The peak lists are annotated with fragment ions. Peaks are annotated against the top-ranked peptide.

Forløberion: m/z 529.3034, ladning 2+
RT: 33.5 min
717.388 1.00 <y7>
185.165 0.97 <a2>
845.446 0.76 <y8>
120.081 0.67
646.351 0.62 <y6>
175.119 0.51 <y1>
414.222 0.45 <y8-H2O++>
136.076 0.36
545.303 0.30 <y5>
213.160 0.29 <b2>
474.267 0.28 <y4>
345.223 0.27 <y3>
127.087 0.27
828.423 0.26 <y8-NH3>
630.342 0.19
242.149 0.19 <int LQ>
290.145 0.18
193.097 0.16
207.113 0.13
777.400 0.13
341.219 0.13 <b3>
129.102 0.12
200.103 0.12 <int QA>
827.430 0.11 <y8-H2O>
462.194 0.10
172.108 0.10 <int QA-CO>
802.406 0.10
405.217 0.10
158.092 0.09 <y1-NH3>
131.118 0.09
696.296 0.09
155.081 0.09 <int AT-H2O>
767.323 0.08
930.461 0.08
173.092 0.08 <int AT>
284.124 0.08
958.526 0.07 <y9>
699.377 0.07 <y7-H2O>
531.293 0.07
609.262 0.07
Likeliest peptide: VLQATAEAVR, secure
Formula: C45H80N14O15 | Monoisotopic mass: 1056.5928 Da | Backbone bonds with an ion: 8 of 9 | Observed mass: 1056.592 Da

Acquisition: Protease used: trypsin.